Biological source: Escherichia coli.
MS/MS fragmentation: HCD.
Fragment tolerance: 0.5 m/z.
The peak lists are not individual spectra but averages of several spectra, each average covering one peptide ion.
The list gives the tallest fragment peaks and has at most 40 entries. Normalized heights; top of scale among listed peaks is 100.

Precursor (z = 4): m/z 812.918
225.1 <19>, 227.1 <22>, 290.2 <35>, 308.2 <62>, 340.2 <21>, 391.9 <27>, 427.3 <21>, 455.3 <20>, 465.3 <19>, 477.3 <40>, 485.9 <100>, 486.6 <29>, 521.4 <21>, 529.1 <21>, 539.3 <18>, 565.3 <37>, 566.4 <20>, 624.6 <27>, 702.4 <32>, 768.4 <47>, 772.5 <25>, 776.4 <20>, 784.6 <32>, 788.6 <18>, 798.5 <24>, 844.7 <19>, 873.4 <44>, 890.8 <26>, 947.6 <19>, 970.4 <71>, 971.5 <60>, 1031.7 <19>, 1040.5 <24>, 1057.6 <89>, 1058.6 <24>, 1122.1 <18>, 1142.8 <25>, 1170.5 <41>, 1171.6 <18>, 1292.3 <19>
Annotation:
565.3,y4
702.4,y5
873.4,y7
970.4,y8
485.9,y8++
1057.6,y9
1170.5,y10
768.4,y21+++
308.2,b3
455.3,b4
784.6,b7
947.6,b8
798.5,y6-H2O
1142.8,y21-H2O++
290.2,b3-H2O
427.3,a4
1040.5,y9-NH3 or b19++
1058.6,y9 iso1
1171.6,y10 iso1
Top candidate: GLHFTLDYPELLTHSGPSILSPGNHYINR
Est. probability: 90%
Modifications: none
Matched intensity: 60%
Residues whose order the peaks leave open: G1-H3, T5-D7, P9-I19, G23-N24, Y26-R29